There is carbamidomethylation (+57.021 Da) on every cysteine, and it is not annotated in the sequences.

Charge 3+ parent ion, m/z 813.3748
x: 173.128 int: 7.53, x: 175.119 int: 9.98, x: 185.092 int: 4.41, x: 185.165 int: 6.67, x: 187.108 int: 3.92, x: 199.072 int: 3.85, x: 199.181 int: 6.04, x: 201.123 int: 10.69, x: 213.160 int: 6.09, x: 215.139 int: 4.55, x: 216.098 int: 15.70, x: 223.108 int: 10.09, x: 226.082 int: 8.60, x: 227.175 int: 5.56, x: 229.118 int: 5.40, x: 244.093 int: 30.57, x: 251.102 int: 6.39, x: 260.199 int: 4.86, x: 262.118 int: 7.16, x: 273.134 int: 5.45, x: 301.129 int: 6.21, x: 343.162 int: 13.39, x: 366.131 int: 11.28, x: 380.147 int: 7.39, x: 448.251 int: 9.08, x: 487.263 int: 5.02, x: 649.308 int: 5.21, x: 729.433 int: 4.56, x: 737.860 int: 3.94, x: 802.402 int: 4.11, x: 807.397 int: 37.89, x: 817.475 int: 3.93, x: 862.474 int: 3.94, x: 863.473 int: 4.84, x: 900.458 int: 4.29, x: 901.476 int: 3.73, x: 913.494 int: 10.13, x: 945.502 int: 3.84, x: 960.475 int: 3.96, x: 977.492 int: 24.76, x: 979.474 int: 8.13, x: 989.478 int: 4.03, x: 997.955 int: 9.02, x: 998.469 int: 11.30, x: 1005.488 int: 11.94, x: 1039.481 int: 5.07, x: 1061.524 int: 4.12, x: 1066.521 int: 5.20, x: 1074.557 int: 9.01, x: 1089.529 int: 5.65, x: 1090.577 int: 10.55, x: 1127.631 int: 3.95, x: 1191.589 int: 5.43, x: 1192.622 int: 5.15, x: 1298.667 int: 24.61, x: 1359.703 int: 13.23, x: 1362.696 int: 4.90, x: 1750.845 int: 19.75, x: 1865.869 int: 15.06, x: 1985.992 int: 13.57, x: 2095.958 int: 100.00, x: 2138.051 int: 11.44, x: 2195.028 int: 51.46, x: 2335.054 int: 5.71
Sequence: NEVTEDFEDREPGLPFDSVSR, 99%
Formula: C104H156N28O40; Mass error: -0.3 ppm; Intensity explained: 56%; Bond coverage: 11 of 20; Source protein: Magnesium transporter NIPA2 isoform X1 (nipa2, A0A8M2BDB1); Protein's organism: Danio rerio
Fragment matches:
y1 175.12
y4 448.25
y7 807.40
y10 1074.56
y12 1359.70
y13²⁺ 737.86
y15 1750.85
y16 1865.87
y17²⁺ 997.96
y18 2095.96
y19 2195.03
b2 244.09
b3 343.16
y5-H2O²⁺ 273.13
y9-NH3 960.48
y18-H2O²⁺ 1039.48
b2-H2O 226.08
a2 216.10
int VT-CO 173.13
int SV 187.11
int VT 201.12
int EV 229.12

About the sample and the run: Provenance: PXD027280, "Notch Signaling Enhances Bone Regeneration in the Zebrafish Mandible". The sample was obtained from Danio rerio. Recorded for this sample: material: regenerating mandible tissue. Protein cleavage by trypsin. Acquisition was done on Q Exactive HF. These are deconvoluted peaks, so an ion of higher charge, the precursor included, can appear at its 1+ m/z.